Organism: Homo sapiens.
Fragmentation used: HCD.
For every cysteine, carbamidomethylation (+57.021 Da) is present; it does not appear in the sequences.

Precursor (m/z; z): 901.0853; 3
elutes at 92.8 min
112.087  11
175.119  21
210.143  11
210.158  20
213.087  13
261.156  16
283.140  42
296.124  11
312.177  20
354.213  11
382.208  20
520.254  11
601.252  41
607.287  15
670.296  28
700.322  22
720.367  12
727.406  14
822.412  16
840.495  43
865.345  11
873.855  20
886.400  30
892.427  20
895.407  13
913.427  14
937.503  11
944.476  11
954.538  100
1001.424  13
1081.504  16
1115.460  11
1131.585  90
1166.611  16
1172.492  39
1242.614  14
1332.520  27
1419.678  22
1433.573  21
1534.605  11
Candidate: GVIKEVTIN(deam)PDTTCGNDWVCEHR, probability 95%
Mods: deamidation on N9; Calculated monoisotopic mass: 2700.2272 Da; Matched intensity: 34%; Residues whose order the peaks leave open: G1-N9, P10-D11, C20-E21
Interpreted peaks: 601.252 -> y4, 1172.492 -> y9, 886.400 -> y6, 1332.520 -> y10, 700.322 -> y5, 175.119 -> y1, 1433.573 -> y11, 873.855 -> y14 2+, 312.177 -> y2, 1001.424 -> y7, 895.407 -> precursor-NH3 3+, 1534.605 -> y12, 865.345 -> y14-NH3 2+, 1115.460 -> y8, 112.087 -> imm(R-NH3)
Probably mixed in: PGQVCQPSGGILSCVNK (2+), giving 261.156 -> y2, 283.140 -> b3, 382.208 -> b4, 520.254 -> y4, 607.287 -> y5, 670.296 -> b6, 720.367 -> y6, 1081.504 -> b11, 1131.585 -> y11, 1419.678 -> y13